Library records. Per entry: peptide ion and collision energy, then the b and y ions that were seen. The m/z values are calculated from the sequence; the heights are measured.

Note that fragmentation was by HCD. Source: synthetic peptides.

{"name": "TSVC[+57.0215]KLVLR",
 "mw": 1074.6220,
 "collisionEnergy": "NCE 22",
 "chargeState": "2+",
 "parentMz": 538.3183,
 "data": [[175.119, 23, "y1+"], [189.087, 23, "b2+"], [288.155, 6, "b3+"], [288.203, 17, "y2+"], [387.271, 16, "y3+"], [394.744, 36, "y6++"], [444.278, 100, "y7++"], [448.186, 16, "b4+"], [487.794, 42, "y8++"], [500.355, 32, "y4+"], [576.281, 7, "b5+"], [628.450, 28, "y5+"], [689.365, 14, "b6+"], [788.481, 76, "y6+"], [887.549, 24, "y7+"], [901.518, 14, "b8+"]]}

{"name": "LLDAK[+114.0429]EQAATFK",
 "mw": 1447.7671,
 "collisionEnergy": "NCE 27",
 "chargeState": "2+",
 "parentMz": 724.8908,
 "data": [[147.113, 17, "y1+"], [227.175, 36, "b2+"], [294.181, 26, "y2+"], [342.202, 44, "b3+"], [395.229, 33, "y3+"], [413.239, 9, "b4+"], [466.266, 24, "y4+"], [518.775, 23, "y8++"], [537.303, 30, "y5+"], [554.293, 37, "y9++"], [578.304, 1, "b10++"], [611.807, 94, "y10++"], [655.377, 26, "b5+"], [665.362, 36, "y6+"], [668.349, 65, "y11++"], [784.420, 11, "b6+"], [794.404, 98, "y7+"], [912.479, 10, "b7+"], [983.516, 9, "b8+"], [1036.542, 56, "y8+"], [1054.553, 13, "b9+"], [1107.579, 40, "y9+"], [1155.600, 9, "b10+"], [1222.606, 100, "y10+"], [1302.669, 6, "b11+"], [1335.690, 4, "y11+"]]}

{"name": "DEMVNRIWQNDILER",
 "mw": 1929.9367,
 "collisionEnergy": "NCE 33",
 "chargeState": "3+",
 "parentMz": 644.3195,
 "data": [[175.119, 25, "y1+"], [245.077, 76, "b2+"], [304.162, 3, "y2+"], [376.117, 14, "b3+"], [417.246, 15, "y3+"], [530.330, 38, "y4+"], [586.779, 2, "b9++"], [645.357, 16, "y5+"], [671.865, 9, "y10++"], [728.886, 74, "y11++"], [745.330, 15, "b6+"], [759.400, 28, "y6+"], [778.421, 98, "y12++"], [843.941, 100, "y13++"], [858.414, 13, "b7+"], [887.458, 22, "y7+"], [1044.493, 11, "b8+"], [1073.537, 17, "y8+"], [1186.621, 5, "y9+"]]}

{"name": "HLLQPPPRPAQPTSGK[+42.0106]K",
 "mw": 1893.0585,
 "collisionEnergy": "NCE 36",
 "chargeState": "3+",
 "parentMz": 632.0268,
 "data": [[147.113, 17, "y1+"], [251.150, 90, "b2+"], [317.218, 12, "y2+"], [364.234, 18, "b3+"], [374.240, 8, "y3+"], [461.272, 12, "y4+"], [492.293, 16, "b4+"], [604.841, 8, "y11++"], [618.354, 3, "b11++"], [653.367, 31, "y12++"], [659.372, 16, "y6+"], [701.894, 100, "y13++"], [717.404, 3, "b13++"], [765.923, 2, "y14++"], [822.465, 18, "y15++"], [879.007, 9, "y16++"], [955.521, 7, "y9+"], [1208.675, 9, "y11+"], [1305.727, 12, "y12+"], [1402.780, 23, "y13+"]]}

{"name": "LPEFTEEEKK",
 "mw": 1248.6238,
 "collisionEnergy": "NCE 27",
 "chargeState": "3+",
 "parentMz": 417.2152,
 "data": [[138.108, 3, "y2++"], [147.113, 8, "y1+"], [202.629, 2, "y3++"], [211.144, 4, "b2+"], [267.150, 2, "y4++"], [275.208, 12, "y2+"], [340.187, 2, "b3+"], [382.195, 3, "y6++"], [404.250, 7, "y3+"], [455.729, 10, "y7++"], [487.255, 2, "b4+"], [520.251, 11, "y8++"], [533.293, 11, "y4+"], [568.777, 100, "y9++"], [588.303, 1, "b5+"], [662.336, 8, "y5+"], [763.383, 12, "y6+"], [910.452, 21, "y7+"], [1039.494, 8, "y8+"]]}

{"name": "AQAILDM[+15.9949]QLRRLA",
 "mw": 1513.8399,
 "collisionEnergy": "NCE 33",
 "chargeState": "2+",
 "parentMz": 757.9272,
 "data": [[200.103, 9, "b2+"], [271.140, 9, "b3+"], [359.240, 18, "y3+"], [384.224, 27, "b4+"], [452.263, 100, "y7++"], [612.335, 9, "b6+"], [656.861, 18, "b11++"], [722.409, 45, "y12++"]]}

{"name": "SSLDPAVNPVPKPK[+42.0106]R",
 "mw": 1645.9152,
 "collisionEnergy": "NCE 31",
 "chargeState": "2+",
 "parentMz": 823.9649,
 "data": [[175.071, 7, "b2+"], [175.119, 4, "y1+"], [403.182, 17, "b4+"], [442.277, 23, "y3+"], [489.298, 4, "y8++"], [571.272, 13, "b6+"], [622.877, 100, "y11++"], [667.425, 58, "y5+"], [670.341, 21, "b7+"], [680.391, 4, "y12++"], [766.493, 5, "y6+"], [784.384, 7, "b8+"], [863.546, 81, "y7+"], [977.589, 76, "y8+"], [1076.657, 15, "y9+"], [1147.695, 6, "y10+"], [1244.747, 33, "y11+"], [1359.774, 7, "y12+"]]}

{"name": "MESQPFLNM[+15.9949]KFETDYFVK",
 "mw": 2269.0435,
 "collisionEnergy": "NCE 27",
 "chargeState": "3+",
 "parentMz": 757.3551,
 "data": [[147.113, 14, "y1+"], [246.181, 9, "y2+"], [261.090, 64, "b2+"], [348.122, 11, "b3+"], [393.250, 6, "y3+"], [476.181, 8, "b4+"], [556.313, 14, "y4+"], [588.800, 2, "y9++"], [662.318, 2, "y10++"], [671.340, 4, "y5+"], [719.340, 8, "y11++"], [772.388, 7, "y6+"], [775.882, 7, "y12++"], [849.416, 5, "y13++"], [897.942, 100, "y14++"], [901.430, 8, "y7+"], [961.971, 3, "y15++"], [1005.487, 38, "y16++"], [1048.499, 10, "y8+"], [1062.476, 4, "b17++"], [1070.009, 7, "y17++"], [1176.594, 6, "y9+"], [1222.559, 3, "b10+"], [1323.629, 1, "y10+"], [1437.672, 4, "y11+"]]}

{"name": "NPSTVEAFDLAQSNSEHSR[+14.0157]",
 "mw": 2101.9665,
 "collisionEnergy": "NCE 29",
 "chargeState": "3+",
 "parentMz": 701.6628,
 "data": [[189.135, 10, "y1+"], [212.103, 50, "b2+"], [276.167, 12, "y2+"], [299.135, 10, "b3+"], [372.175, 3, "y6++"], [400.183, 3, "b4+"], [413.226, 16, "y3+"], [415.691, 12, "y7++"], [479.720, 15, "y8++"], [499.251, 5, "b5+"], [515.239, 29, "y9++"], [542.268, 12, "y4+"], [571.781, 25, "y10++"], [628.294, 14, "b6+"], [629.300, 60, "y5+"], [699.331, 13, "b7+"], [702.829, 60, "y12++"], [738.347, 66, "y13++"], [743.343, 39, "y6+"], [802.869, 100, "y14++"], [830.375, 90, "y7+"], [846.399, 17, "b8+"], [852.403, 53, "y15++"], [902.927, 42, "y16++"], [946.443, 35, "y17++"], [958.434, 70, "y8+"], [961.426, 30, "b9+"], [994.969, 3, "y18++"], [1029.471, 62, "y9+"], [1074.510, 4, "b10+"], [1142.555, 18, "y10+"], [1257.582, 18, "y11+"]]}

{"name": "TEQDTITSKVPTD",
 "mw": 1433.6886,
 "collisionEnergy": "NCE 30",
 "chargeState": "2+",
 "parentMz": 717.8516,
 "data": [[231.098, 24, "b2+"], [235.092, 12, "y2+"], [332.145, 100, "y3+"], [359.156, 10, "b3+"], [431.214, 9, "y4+"], [474.183, 7, "b4+"], [552.283, 1, "b10++"], [559.309, 6, "y5+"], [575.231, 10, "b5+"], [602.806, 2, "y11++"], [646.341, 11, "y6+"], [688.315, 6, "b6+"], [747.388, 21, "y7+"], [789.362, 4, "b7+"], [860.472, 8, "y8+"], [876.395, 2, "b8+"], [961.520, 5, "y9+"], [1004.490, 5, "b9+"], [1076.547, 5, "y10+"], [1103.558, 24, "b10+"], [1204.606, 3, "y11+"]]}

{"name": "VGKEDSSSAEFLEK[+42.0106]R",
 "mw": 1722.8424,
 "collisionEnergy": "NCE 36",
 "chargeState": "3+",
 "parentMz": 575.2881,
 "data": [[175.119, 23, "y1+"], [294.179, 12, "y4++"], [345.224, 54, "y2+"], [367.713, 2, "y5++"], [414.235, 5, "b4+"], [474.267, 92, "y3+"], [587.351, 100, "y4+"], [616.294, 5, "b6+"], [703.326, 8, "b7+"], [734.420, 97, "y5+"], [790.358, 13, "b8+"], [861.395, 14, "b9+"], [863.462, 42, "y6+"], [934.499, 15, "y7+"], [990.437, 24, "b10+"], [1137.506, 3, "b11+"]]}

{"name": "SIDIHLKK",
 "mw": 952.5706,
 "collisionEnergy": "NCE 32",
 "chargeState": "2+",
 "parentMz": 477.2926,
 "data": [[147.113, 19, "y1+"], [201.123, 40, "b2+"], [275.208, 17, "y2+"], [316.150, 31, "b3+"], [319.721, 5, "y5++"], [377.235, 17, "y6++"], [388.292, 17, "y3+"], [433.777, 12, "y7++"], [525.351, 29, "y4+"], [566.293, 14, "b5+"], [638.435, 21, "y5+"], [679.377, 7, "b6+"], [753.462, 100, "y6+"]]}